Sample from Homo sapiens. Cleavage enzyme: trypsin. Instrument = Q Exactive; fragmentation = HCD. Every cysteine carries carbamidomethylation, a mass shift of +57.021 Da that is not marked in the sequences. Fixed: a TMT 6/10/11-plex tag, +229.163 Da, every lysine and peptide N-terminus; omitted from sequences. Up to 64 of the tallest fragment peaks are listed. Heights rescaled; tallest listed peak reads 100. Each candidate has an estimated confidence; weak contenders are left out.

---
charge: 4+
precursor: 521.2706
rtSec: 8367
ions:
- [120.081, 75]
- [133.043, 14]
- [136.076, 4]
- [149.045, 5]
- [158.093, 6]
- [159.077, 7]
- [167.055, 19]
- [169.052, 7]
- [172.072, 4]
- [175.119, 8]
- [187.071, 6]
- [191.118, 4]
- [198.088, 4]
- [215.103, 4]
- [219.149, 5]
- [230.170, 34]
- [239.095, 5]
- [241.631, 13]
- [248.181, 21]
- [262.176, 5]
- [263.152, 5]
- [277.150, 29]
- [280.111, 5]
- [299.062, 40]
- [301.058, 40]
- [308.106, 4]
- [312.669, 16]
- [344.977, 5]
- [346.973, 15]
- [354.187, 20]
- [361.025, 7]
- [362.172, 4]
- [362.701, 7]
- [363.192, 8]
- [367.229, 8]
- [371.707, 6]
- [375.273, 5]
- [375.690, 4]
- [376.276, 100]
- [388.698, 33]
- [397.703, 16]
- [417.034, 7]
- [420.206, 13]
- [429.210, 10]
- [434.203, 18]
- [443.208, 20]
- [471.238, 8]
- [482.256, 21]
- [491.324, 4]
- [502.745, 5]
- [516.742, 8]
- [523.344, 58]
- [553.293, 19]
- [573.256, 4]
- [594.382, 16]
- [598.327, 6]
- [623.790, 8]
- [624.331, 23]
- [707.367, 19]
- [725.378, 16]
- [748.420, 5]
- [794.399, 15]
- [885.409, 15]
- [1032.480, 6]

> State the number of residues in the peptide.
Number of residues: 15.

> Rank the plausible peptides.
{"HDAATCFVDAGNAFK": "90%"}

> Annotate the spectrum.
120.08 [imm(F)] | 133.04 [imm(C(cam))] | 159.08 [internal DA-CO] | 172.07 [internal GN] | 187.07 [internal DA] | 215.10 [internal VD] | 230.17 [whole tag] | 241.63 [b2++] | 262.18 [y2++] | 277.15 [b3++] | 280.11 [internal CF-CO] | 308.11 [internal CF] | 312.67 [b4++] | 354.19 [b5-H2O++] | 362.17 [internal FVD] | 363.19 [b5++] | 367.23 [b1+] | 376.28 [y1+] | 434.20 [b6-H2O++] | 443.21 [b6++] | 482.26 [b2+] | 516.74 [b7++] | 523.34 [y2+] | 553.29 [b3+] | 594.38 [y3+] | 623.79 [b9++] | 624.33 [b4+] | 707.37 [b5-H2O+] | 725.38 [b5+] | 748.42 [y5-NH3+] | 885.41 [b6+] | 1032.48 [b7+]